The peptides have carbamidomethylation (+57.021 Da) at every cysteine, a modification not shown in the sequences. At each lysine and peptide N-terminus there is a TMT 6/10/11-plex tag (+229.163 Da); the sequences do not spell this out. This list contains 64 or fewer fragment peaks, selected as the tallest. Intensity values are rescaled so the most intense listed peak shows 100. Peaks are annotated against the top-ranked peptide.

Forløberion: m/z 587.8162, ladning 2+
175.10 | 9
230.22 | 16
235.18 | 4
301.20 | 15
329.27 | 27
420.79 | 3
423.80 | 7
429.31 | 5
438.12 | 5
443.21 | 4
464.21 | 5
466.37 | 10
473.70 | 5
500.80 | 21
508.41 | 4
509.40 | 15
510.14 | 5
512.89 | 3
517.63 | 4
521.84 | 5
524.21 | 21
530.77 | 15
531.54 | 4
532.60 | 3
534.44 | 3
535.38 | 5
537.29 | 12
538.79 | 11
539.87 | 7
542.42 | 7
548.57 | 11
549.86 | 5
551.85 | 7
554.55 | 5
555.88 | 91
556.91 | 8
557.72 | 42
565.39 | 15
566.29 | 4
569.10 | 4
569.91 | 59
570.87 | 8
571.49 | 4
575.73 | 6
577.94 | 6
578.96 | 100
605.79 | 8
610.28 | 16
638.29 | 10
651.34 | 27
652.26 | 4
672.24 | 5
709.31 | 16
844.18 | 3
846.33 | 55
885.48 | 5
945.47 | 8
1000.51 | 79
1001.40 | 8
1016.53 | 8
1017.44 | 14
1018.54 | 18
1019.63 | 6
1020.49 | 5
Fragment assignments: y1 at 175.10 | a1 at 301.20 | b1 at 329.27 | y7++ at 423.80 | b2 at 466.37 | b7++ at 500.80 | a3 at 509.40 | y4 at 524.21 | b3 at 537.29 | precursor-H2O++ at 578.96 | y5 at 638.29 | b4 at 651.34 | b4 iso1 at 652.26 | y6 at 709.31 | y7 at 846.33 | b6 at 885.48 | b7 at 1000.51 | b7 iso1 at 1001.40
Peptide: VHANPHDR [0.99]
Chemical formula: C47[13C]4H80N17[15N]O14 | Error: -2.3 ppm | Explained intensity: 47% | Bond coverage: 6 of 7 | Protein: Apoptotic chromatin condensation inducer in the nucleus (Acin1, E9PST5) | Protein positions: 620-627 | Taxon: Rattus norvegicus | Neutral mass: 1173.618 Da | Order not fixed by the main ion series: P5-H6

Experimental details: In terms of species, the sample is from Rattus norvegicus. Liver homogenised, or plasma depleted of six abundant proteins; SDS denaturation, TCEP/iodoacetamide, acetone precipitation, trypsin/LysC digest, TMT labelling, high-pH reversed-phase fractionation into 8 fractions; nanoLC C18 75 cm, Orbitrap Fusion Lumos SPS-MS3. The sample: strain: Han Wistar (RjHan:WI); time: 12 weeks on diet; diet: CDAA and CSAA animals mixed in one TMT plex. The proteins were cleaved with trypsin. Note that the data were acquired on Orbitrap Fusion Lumos with CID fragmentation. Fragment tolerance: 0.5 m/z.